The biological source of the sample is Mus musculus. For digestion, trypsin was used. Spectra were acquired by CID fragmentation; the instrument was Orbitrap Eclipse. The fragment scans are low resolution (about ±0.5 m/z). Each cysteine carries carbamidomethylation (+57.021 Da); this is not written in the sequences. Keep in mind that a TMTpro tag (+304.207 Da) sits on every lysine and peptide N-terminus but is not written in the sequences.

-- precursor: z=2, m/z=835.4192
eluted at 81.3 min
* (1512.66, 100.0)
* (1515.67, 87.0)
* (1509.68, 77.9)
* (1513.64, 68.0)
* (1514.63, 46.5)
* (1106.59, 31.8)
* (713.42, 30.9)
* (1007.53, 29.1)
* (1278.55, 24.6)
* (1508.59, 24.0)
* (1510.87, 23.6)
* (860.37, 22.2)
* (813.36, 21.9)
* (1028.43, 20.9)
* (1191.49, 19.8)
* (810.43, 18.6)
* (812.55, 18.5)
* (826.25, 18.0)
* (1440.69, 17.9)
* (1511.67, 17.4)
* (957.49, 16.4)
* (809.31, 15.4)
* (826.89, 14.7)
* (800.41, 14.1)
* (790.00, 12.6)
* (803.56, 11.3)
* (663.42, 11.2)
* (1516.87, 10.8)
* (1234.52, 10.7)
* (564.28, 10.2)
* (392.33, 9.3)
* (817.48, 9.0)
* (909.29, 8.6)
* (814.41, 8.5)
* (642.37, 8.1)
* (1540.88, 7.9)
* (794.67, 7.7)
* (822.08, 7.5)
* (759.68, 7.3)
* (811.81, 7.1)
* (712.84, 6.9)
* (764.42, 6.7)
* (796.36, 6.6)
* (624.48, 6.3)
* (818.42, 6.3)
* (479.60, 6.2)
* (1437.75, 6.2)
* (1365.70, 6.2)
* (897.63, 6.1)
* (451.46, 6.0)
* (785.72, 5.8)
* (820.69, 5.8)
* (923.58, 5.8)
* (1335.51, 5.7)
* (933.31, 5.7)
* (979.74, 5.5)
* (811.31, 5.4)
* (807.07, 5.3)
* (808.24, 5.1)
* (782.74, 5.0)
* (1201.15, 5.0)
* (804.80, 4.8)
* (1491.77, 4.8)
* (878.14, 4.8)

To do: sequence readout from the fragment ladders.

The precursor ion at m/z 835.4192 carries charge 2+, so its neutral mass is 1668.824 Da.

From the C-terminus, the y series, with water plus one proton (19.018) as its origin:
y(n) 564.28: +545.26 = tentatively K(+304.21) + L/I, order unknown
y(n) 663.42: +99.14 = V
y(n) 810.43: +147.01 = F
y(n) 957.49: +147.06 = F
y(n) 1028.43: +70.94 = A
y(n) 1191.49: +163.06 = Y
y(n) 1278.55: +87.06 = S
Spacing between the final y ion and MH+: 391.28 = S with the terminal +304.21

The b ladder begins at 1.007 (a proton) and is read from the N-terminus:
b1 392.33: +391.32 = S with the terminal +304.21
b3 642.37: +250.04 = tentatively H + L/I, or S + Y, order unknown
b4 713.42: +71.05 = A
b5 860.37: +146.95 = F
b6 1007.53: +147.16 = F
b7 1106.59: +99.06 = V
b8 1234.52: +127.93 = Q
Subtracting water and the last b ion from MH+: 417.30 = residues not identified by this step

From these steps alone: SSYAFFVQ<gap 417.30>.

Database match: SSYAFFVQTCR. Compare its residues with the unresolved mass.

417.30 = TC[Carbamidomethyl]R (calculated 417.179)
Peptide mass: 1668.825 Da (calculated).

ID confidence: 99%
Explained peaks:
- y4, 564.28
- y5, 663.42
- y6, 810.43
- y7, 957.49
- y8, 1028.43
- y9, 1191.49
- y10, 1278.55
- b1, 392.33
- b3, 642.37
- b4, 713.42
- b5, 860.37
- b6, 1007.53
- b7, 1106.59
- b8, 1234.52
- b3-H2O, 624.48
- parent-H2O++, 826.25
- y6 isotope, 811.31